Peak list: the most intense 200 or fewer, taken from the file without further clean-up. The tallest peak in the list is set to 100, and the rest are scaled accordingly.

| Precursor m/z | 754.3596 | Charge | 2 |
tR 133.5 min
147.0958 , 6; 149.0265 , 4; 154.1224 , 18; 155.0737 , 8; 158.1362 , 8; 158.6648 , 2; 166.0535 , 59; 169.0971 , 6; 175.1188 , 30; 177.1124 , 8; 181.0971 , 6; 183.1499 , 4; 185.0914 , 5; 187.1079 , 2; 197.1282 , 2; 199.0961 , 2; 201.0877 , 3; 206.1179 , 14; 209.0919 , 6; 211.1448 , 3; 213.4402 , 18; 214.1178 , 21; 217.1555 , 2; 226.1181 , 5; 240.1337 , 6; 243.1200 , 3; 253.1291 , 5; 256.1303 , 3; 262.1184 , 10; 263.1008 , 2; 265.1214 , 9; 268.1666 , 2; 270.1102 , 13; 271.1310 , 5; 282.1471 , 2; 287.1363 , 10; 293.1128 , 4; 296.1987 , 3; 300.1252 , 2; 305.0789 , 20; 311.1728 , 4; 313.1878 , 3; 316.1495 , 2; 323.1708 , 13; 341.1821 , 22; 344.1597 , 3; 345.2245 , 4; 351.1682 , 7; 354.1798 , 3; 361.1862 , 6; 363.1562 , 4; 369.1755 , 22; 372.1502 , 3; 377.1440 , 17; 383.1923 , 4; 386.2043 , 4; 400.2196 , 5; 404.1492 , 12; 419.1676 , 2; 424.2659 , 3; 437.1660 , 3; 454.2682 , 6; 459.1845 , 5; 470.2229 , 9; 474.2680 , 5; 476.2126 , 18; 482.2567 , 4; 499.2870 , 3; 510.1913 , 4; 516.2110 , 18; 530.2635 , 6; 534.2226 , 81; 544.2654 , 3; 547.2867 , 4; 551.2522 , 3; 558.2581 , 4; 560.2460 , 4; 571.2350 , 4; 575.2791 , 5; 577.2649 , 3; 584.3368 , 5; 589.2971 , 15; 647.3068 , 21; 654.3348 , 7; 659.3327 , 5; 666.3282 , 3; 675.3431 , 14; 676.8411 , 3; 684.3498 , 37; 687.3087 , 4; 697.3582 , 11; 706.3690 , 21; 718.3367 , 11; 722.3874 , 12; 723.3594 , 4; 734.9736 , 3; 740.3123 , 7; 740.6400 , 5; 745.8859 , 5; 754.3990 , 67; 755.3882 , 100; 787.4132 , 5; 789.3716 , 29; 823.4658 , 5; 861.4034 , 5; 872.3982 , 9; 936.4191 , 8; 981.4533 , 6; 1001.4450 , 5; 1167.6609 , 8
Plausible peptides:
* VNFDVTGQLPDGVM[Oxidation]	99%
Mods: oxidation on M14
Formula: C65H102N16O23S
Monoisotopic mass: 1506.7024 Da
Precursor error: +1.5 ppm
Backbone bonds with an ion: 9 of 13
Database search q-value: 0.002
Species: Chlamydomonas reinhardtii
Order taken from the database: V1-N2, T6-Q8, D11-G12
Fragment annotation: 166.05 (y1+), 214.12 (b2+), 265.12 (y2+), 270.11 (int(PDG)), 287.14 (int(TGQ)), 316.15 (int(DVT)), 344.16 (b3-NH3+), 361.19 (b3+), 369.18 (int(PDGV)), 377.14 (int(NFD)), 383.19 (int(LPDG)), 386.20 (int(VTGQ)), 400.22 (int(TGQL)), 437.17 (y4+), 459.18 (b4-NH3+), 470.22 (y5-CH4SO+), 476.21 (b4+), 516.21 (y5-H2O+), 534.22 (y5+), 547.29 (a5+), 558.26 (b5-NH3+), 575.28 (b5+), 647.31 (y6+), 861.40 (b8+)

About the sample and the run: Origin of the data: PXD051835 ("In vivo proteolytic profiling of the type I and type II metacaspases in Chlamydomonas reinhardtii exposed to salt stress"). Organism: Chlamydomonas reinhardtii. Cell lysis, protein N-termini and lysines butyrylated with light (wild type) or heavy 13C4 (mutant) NHS-butyrate, 1:1 mixing, ArgC-like trypsin digestion, SCX N-terminal peptide enrichment, methionine oxidation; nanoLC C18, Q Exactive HF DDA top-8. The proteins were cleaved with trypsin. The data come from Q Exactive HF.